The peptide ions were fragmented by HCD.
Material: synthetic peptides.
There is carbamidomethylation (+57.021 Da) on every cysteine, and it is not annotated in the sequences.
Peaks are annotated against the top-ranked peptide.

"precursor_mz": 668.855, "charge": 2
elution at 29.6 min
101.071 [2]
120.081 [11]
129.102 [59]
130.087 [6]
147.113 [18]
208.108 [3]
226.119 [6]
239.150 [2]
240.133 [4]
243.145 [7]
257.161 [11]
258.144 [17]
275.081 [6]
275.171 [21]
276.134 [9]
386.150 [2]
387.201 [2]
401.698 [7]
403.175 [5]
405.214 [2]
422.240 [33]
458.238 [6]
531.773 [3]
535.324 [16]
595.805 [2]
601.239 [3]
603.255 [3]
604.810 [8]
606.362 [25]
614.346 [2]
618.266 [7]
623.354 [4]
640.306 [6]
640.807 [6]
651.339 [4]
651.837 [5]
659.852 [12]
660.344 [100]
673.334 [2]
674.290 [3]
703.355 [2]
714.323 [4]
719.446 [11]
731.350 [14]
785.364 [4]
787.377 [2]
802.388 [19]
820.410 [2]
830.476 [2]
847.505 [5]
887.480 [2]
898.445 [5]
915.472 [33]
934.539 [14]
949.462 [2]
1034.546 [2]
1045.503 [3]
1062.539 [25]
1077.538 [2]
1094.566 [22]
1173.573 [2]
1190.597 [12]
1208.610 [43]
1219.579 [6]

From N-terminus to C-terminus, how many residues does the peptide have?
Number of residues: 11.

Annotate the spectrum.
101.071 is Q immonium, 120.081 is F immonium, 129.102 is y1-H2O, 130.087 is y1-NH3, 147.113 is y1, 226.119 is b2-NH3, 243.145 is b2, 257.161 is y2-H2O, 258.144 is y2-NH3, 275.081 is internal NC, 275.171 is y2, 276.134 is internal FQ, 386.150 is b3-NH3, 401.698 is b7++, 403.175 is b3, 405.214 is y3-NH3, 422.240 is y3, 458.238 is b8++, 531.773 is b9++, 535.324 is y4, 595.805 is b10++, 601.239 is b5-NH3, 604.810 is y10++, 606.362 is y5, 618.266 is b5, 659.852 is precursor-H2O++, 660.344 is precursor-NH3++, 703.355 is a6, 714.323 is b6-NH3, 719.446 is y6, 731.350 is b6, 785.364 is b7-NH3, 802.388 is b7, 830.476 is y7-NH3, 847.505 is y7, 887.480 is a8, 898.445 is b8-NH3, 915.472 is b8, 934.539 is y8, 1034.546 is a9, 1062.539 is b9, 1077.538 is y9-NH3, 1094.566 is y9, 1173.573 is b10-NH3, 1190.597 is b10, 1208.610 is y10

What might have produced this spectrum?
{"KNCSQIALFQK": "very strong"}

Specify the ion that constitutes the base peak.
The signal at m/z 660.344 corresponds to precursor-NH3++, namely the whole peptide after loss of ammonia.

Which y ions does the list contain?
y1, y2, y3, y4, y5, y6, y7, y8, y9 and y10.

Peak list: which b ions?
b2, b3, b5, b6, b7, b8, b9 and b10.